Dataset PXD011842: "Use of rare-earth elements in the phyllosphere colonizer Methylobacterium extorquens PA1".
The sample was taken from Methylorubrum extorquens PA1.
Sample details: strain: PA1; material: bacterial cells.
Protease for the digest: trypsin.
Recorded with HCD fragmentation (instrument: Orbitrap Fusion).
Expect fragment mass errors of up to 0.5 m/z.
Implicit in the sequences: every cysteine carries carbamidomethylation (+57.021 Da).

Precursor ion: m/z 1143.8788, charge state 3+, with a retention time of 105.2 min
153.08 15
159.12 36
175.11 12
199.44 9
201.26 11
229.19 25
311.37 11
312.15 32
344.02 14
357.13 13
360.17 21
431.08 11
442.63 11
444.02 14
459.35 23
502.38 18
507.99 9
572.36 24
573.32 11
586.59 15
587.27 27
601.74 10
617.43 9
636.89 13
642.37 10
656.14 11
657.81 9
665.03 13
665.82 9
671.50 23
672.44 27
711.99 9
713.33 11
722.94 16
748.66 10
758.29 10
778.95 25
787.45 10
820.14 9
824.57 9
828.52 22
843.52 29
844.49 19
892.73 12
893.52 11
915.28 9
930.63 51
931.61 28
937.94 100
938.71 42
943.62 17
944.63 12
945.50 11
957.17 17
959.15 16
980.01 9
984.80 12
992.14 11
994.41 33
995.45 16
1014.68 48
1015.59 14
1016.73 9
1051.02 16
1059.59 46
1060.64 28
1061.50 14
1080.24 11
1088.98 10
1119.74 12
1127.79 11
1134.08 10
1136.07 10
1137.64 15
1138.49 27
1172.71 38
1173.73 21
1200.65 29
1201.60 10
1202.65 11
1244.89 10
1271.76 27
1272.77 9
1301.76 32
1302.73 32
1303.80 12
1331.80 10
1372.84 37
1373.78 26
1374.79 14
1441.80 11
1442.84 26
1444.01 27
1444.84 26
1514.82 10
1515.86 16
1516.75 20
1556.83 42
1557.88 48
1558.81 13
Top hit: TALDRGDVDAWAGLDPMMAAAEIESGDVLFHR 98%
Modifications: none
Matched intensity: 54%
Bonds covered: 21 of 31
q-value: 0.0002
Measured neutral mass: 3428.615 Da
Order taken from the database: T1-V8, P16-M18, G26-D27
Peaks accounted for: 175.11 y1; 312.15 y2; 459.35 y3; 572.36 y4; 671.50 y5; 843.52 y7; 930.63 y8; 1059.59 y9; 1172.71 y10; 1301.76 y11; 1372.84 y12; 1514.82 y14; 937.94 y17^2; 1080.24 y20^2; 828.52 b8; 943.62 b9; 1014.68 b10; 507.99 b10^2; 1200.65 b11; 1271.76 b12; 665.03 b13^2; 1441.80 b14; 1556.83 b15; 778.95 b15^2; 994.41 b19^2; 159.12 immonium W; 573.32 y4+i; 844.49 y7+i; 931.61 y8+i; 944.63 b9+i; 1015.59 b10+i; 1060.64 y9+i; 1173.73 y10+i; 1201.60 b11+i; 1272.77 b12+i; 1302.73 y11+i; 1373.78 y12+i; 1557.88 b15+i